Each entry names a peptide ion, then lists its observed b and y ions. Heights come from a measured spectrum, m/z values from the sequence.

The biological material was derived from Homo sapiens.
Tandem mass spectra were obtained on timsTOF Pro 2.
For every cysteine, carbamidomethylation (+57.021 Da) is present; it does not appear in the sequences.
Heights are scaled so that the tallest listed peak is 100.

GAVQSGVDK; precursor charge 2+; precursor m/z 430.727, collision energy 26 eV
<peaks>
505.26 = 100 (y5)
633.32 = 92 (y6)
732.39 = 82 (y7)
418.23 = 56 (y4)
228.13 = 38 (b3)
262.14 = 37 (y2)
714.34 = 31 (b8)
361.21 = 25 (y3)
</peaks>

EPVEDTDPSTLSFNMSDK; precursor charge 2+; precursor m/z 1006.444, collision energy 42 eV
<peaks>
741.32 = 100 (y6)
594.26 = 86 (y5)
455.21 = 75 (b4)
786.32 = 68 (b7)
349.17 = 65 (y3)
941.44 = 63 (y8)
828.36 = 57 (y7)
570.24 = 52 (b5)
326.17 = 49 (b3)
671.29 = 38 (b6)
1226.57 = 36 (y11)
227.10 = 30 (b2)
1042.49 = 25 (y9)
970.40 = 24 (b9)
1184.53 = 24 (b11)
883.37 = 12 (b8)
480.21 = 11 (y4)
</peaks>

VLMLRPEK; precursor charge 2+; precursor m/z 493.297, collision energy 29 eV
<peaks>
773.43 = 100 (y6)
642.39 = 49 (y5)
886.52 = 17 (y7)
613.39 = 16 (b5)
457.28 = 12 (b4)
276.16 = 12 (y2)
213.16 = 10 (b2)
839.48 = 7 (b7)
373.21 = 6 (y3)
344.20 = 6 (b3)
529.31 = 2 (y4)
</peaks>

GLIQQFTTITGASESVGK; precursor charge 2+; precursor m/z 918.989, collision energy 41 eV
<peaks>
687.38 = 100 (b6)
835.42 = 81 (y9)
540.31 = 78 (b5)
412.26 = 55 (b4)
734.37 = 53 (y8)
889.48 = 41 (b8)
606.31 = 38 (y6)
788.43 = 37 (b7)
1049.55 = 31 (y11)
284.20 = 29 (b3)
1002.56 = 28 (b9)
677.35 = 25 (y7)
519.28 = 24 (y5)
390.23 = 22 (y4)
948.50 = 22 (y10)
1103.61 = 21 (b10)
1297.66 = 18 (y13)
1150.59 = 16 (y12)
1231.67 = 13 (b12)
204.13 = 12 (y2)
1160.63 = 11 (b11)
1318.70 = 10 (b13)
1447.74 = 9 (b14)
1425.72 = 5 (y14)
</peaks>

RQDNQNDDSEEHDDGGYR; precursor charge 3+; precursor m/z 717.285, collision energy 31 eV
<peaks>
410.17 = 100 (y7++)
642.30 = 80 (b5)
849.81 = 78 (b14++)
754.78 = 77 (y13++)
792.30 = 77 (b13++)
436.19 = 70 (b7++)
997.37 = 64 (y17++)
986.39 = 58 (b8)
734.79 = 57 (b12++)
452.23 = 55 (y4)
474.69 = 55 (y8++)
582.73 = 55 (y10++)
567.25 = 54 (y5)
400.19 = 53 (b3)
539.22 = 42 (y9++)
1331.51 = 42 (b11)
640.24 = 36 (y11++)
514.24 = 35 (b4)
682.28 = 32 (y6)
819.34 = 28 (y7)
871.37 = 14 (b7)
</peaks>

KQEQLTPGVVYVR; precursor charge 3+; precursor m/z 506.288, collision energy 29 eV
<peaks>
395.23 = 100 (y7++)
789.46 = 83 (y7)
437.25 = 65 (y3)
514.26 = 50 (b4)
274.19 = 46 (y2)
536.32 = 46 (y4)
692.41 = 33 (y6)
386.20 = 33 (b3)
627.35 = 30 (b5)
364.70 = 29 (b6++)
257.16 = 24 (b2)
728.39 = 23 (b6)
635.39 = 23 (y5)
981.54 = 15 (b9)
882.47 = 13 (b8)
</peaks>

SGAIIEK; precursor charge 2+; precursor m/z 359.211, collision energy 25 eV
<peaks>
502.32 = 100 (y4)
630.38 = 75 (y6)
389.24 = 64 (y3)
573.36 = 54 (y5)
216.10 = 30 (b3)
329.18 = 26 (b4)
</peaks>

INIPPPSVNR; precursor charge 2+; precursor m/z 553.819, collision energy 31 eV
<peaks>
766.42 = 100 (y7)
572.32 = 57 (y5)
669.37 = 34 (y6)
228.13 = 25 (b2)
341.22 = 21 (b3)
475.26 = 18 (y4)
879.50 = 14 (y8)
993.55 = 12 (y9)
</peaks>

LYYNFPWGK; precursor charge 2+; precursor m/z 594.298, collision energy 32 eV
<peaks>
911.44 = 100 (y7)
634.33 = 89 (y5)
487.27 = 81 (y4)
390.21 = 67 (y3)
277.15 = 60 (b2)
748.38 = 54 (y6)
</peaks>

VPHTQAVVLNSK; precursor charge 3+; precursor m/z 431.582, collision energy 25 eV
<peaks>
634.33 = 100 (b6)
560.34 = 67 (y5)
461.27 = 48 (y4)
317.67 = 45 (b6++)
548.81 = 42 (y10++)
659.41 = 35 (y6)
597.34 = 34 (y11++)
959.55 = 32 (y9)
348.19 = 32 (y3)
334.19 = 28 (b3)
730.45 = 25 (y7)
234.14 = 23 (y2)
733.40 = 15 (b7)
1096.61 = 13 (y10)
832.47 = 13 (b8)
858.50 = 7 (y8)
563.29 = 6 (b5)
</peaks>

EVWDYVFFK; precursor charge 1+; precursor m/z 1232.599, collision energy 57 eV
<peaks>
441.25 = 100 (y3)
693.29 = 91 (b5)
792.36 = 85 (b6)
530.22 = 71 (b4)
229.12 = 64 (b2)
415.20 = 63 (b3)
540.32 = 57 (y4)
1086.49 = 53 (b8)
1004.49 = 47 (y7)
294.18 = 33 (y2)
818.41 = 32 (y6)
703.38 = 29 (y5)
939.42 = 29 (b7)
1103.56 = 15 (y8)
</peaks>

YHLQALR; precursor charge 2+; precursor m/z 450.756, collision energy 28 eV
<peaks>
600.38 = 100 (y5)
487.30 = 63 (y4)
737.44 = 30 (y6)
301.13 = 24 (b2)
359.24 = 20 (y3)
414.21 = 18 (b3)
288.20 = 10 (y2)
613.31 = 10 (b5)
</peaks>

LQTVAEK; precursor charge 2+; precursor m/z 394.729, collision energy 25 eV
<peaks>
547.31 = 100 (y5)
347.19 = 83 (y3)
675.37 = 72 (y6)
242.15 = 51 (b2)
276.16 = 41 (y2)
442.27 = 41 (b4)
446.26 = 40 (y4)
343.20 = 22 (b3)
</peaks>